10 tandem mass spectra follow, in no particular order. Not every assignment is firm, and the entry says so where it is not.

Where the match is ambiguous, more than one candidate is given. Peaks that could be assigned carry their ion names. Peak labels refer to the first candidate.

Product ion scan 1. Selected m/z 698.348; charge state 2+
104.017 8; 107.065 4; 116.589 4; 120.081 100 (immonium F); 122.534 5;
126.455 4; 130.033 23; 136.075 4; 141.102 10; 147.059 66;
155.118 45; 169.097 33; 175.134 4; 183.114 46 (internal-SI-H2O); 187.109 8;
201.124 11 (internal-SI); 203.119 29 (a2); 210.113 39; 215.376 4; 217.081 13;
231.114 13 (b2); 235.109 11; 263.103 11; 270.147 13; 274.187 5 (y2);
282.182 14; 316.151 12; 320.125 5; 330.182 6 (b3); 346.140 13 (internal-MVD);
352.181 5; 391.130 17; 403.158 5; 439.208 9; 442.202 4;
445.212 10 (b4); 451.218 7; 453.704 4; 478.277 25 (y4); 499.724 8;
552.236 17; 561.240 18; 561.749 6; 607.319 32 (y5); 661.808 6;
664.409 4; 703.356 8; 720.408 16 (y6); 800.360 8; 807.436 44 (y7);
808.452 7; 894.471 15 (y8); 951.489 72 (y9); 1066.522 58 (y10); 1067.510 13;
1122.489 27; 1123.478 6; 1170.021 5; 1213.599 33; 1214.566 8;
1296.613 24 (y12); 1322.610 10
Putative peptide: VMVDGSSIEGFVR (0.75)

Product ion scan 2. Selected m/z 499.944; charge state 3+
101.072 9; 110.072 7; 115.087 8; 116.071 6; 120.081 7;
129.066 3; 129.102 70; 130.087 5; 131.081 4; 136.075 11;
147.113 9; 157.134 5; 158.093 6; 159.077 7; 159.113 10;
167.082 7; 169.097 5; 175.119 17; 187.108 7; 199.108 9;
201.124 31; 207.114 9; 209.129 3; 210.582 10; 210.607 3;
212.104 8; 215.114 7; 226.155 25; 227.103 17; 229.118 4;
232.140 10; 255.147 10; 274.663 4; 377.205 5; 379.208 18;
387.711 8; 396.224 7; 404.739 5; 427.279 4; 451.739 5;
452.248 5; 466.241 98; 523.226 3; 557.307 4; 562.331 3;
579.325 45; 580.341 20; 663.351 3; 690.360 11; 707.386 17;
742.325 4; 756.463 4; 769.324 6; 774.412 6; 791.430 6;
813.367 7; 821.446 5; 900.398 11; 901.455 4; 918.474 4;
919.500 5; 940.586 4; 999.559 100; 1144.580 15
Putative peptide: none found

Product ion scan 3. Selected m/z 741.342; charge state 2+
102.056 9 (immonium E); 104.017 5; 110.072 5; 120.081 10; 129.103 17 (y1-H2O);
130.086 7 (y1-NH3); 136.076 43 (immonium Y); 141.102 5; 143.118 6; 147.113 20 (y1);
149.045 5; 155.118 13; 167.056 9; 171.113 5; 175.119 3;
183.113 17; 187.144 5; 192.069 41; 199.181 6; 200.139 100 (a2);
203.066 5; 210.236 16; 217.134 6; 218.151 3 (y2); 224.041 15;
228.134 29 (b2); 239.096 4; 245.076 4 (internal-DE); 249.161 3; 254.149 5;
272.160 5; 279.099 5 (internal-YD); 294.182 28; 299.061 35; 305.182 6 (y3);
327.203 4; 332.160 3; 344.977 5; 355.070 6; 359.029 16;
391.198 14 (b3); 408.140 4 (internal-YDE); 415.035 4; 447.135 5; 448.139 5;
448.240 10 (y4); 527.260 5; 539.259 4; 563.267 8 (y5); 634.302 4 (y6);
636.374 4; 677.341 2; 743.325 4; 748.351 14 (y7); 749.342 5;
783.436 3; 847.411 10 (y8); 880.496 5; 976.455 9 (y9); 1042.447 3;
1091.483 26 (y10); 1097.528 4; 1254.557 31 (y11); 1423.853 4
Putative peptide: NLYDEVNADE(+14.02)SAK (0.90)
Theoretical neutral mass: 1480.6682 Da
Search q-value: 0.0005

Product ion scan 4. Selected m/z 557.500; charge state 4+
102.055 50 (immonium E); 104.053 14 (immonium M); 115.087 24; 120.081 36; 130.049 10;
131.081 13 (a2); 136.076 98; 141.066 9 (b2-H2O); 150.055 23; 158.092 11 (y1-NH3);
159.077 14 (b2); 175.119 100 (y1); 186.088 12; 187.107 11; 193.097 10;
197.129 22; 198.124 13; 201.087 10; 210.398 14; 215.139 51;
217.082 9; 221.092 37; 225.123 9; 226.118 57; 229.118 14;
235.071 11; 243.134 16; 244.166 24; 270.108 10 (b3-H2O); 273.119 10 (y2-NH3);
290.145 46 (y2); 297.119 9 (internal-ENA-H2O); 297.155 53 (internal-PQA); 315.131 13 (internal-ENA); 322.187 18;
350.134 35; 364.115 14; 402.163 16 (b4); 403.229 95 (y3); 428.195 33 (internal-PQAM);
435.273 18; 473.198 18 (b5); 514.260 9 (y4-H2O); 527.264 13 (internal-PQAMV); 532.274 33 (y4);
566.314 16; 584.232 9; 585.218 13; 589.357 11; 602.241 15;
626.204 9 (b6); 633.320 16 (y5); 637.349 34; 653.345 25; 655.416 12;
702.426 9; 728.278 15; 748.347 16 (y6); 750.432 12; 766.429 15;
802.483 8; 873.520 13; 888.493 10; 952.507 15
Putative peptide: ASENAEIDVPQAMVDTELDR, carrying an aluminium ion in place of three protons (+23.958 Da) at an undetermined site (0.90)

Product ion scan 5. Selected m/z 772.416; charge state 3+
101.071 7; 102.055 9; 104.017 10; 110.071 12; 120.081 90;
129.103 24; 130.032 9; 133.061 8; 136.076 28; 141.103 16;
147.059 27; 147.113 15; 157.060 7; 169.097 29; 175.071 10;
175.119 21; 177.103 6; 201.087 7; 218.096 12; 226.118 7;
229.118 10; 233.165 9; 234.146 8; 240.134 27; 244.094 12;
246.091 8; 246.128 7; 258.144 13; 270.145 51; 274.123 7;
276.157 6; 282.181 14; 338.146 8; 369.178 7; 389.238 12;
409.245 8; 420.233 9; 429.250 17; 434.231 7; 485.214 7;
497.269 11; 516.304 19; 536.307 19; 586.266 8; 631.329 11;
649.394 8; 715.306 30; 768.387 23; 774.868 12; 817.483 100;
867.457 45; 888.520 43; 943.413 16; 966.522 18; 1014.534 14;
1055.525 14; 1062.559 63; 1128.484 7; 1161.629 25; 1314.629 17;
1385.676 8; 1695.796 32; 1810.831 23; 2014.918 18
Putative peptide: no reliable match

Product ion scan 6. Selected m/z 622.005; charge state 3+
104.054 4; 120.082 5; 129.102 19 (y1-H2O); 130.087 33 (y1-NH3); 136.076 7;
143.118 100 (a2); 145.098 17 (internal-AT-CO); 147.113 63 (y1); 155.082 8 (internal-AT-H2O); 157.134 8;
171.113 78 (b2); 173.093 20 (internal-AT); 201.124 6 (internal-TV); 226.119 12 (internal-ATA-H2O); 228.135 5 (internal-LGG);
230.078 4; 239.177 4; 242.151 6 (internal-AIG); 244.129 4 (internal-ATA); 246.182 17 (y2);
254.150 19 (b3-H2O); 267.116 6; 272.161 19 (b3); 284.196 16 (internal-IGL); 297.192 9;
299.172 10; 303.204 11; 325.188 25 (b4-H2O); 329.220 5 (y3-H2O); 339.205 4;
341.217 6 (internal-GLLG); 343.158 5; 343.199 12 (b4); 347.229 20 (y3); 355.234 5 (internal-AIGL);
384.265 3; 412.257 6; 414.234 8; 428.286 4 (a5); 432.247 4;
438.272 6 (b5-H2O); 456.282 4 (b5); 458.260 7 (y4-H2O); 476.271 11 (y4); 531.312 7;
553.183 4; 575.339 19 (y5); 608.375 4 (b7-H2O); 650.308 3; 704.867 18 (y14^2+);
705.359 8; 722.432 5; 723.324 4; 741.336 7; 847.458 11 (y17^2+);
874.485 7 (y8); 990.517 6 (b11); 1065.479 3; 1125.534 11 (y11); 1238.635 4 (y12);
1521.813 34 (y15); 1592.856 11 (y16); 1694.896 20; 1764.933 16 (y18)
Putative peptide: VATAIGLLGGDIGEVETVK with a sodium ion in place of a proton (+21.982 Da) (unlocalised) (0.90)

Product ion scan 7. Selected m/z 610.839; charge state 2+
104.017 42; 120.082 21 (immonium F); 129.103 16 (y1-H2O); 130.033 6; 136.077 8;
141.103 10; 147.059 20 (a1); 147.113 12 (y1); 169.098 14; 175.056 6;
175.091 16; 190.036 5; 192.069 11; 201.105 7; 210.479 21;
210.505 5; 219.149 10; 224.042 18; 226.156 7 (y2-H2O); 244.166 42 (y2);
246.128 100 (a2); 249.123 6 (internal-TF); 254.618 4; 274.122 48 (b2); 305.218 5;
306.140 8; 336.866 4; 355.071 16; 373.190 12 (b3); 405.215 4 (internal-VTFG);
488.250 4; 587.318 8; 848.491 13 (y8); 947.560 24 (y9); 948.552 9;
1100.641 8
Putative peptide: C[+71.0371]VVTFGVSIPK (0.70)

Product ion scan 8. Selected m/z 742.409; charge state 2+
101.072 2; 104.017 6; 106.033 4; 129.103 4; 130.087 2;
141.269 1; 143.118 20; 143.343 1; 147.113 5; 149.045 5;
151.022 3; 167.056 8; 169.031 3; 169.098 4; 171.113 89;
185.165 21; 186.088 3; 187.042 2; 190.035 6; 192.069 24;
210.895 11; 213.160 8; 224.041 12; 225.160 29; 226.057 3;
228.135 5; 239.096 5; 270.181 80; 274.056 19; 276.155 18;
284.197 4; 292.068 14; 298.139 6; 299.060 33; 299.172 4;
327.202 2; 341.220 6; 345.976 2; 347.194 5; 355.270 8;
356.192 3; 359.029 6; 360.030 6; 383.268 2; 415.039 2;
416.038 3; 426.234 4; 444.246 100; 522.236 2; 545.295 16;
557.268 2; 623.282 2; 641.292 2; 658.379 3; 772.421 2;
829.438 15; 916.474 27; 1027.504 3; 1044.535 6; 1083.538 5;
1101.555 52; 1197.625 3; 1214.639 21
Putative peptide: unidentified

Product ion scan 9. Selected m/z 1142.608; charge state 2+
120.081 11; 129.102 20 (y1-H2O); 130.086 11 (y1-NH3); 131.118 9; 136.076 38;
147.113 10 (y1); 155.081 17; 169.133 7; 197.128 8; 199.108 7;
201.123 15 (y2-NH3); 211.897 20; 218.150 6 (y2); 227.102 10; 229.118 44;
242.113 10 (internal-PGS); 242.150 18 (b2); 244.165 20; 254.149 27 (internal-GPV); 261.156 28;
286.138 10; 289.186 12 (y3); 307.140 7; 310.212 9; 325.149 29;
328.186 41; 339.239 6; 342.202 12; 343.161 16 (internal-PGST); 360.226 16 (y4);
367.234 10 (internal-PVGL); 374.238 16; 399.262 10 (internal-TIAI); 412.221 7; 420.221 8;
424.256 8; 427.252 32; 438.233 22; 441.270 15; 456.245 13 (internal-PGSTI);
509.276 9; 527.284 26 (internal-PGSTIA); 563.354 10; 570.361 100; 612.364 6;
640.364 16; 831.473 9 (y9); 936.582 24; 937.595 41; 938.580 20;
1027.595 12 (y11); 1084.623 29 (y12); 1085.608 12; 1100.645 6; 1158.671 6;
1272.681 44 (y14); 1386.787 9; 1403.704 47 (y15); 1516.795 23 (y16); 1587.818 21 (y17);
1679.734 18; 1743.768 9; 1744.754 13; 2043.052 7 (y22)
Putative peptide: LQPGSTIAIMGMGPVGLMAVAAAK (0.90)
Theoretical neutral mass: 2283.2153 Da
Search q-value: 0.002

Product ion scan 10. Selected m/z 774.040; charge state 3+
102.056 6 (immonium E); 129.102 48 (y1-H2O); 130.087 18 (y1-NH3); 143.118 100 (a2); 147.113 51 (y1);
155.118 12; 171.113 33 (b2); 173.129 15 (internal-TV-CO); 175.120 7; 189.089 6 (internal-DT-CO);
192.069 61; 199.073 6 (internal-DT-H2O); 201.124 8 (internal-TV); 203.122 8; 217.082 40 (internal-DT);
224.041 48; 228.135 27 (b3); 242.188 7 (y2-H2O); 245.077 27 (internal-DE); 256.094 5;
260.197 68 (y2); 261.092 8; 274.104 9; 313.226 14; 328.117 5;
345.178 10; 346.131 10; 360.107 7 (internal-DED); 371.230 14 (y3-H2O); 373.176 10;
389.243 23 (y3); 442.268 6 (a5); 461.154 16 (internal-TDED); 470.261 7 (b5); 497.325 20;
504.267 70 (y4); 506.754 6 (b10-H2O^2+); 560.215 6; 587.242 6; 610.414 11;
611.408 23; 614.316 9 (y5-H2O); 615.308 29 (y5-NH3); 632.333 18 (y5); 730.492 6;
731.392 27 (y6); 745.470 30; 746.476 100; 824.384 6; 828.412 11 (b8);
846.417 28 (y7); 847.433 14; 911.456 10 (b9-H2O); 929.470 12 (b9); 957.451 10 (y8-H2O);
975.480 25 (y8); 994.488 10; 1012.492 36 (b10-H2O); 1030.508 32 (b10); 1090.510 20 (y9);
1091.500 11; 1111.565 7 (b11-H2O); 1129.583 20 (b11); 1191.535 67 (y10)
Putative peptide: GLGIEKDDTTVTDEDVQN(+0.98)ELK (0.99)
Theoretical neutral mass: 2319.0965 Da
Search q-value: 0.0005

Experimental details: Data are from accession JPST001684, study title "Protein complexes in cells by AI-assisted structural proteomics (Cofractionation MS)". Material from Bacillus subtilis subsp. subtilis str. 168 was analysed. The digesting enzyme was trypsin. Instrument for these spectra: Q Exactive.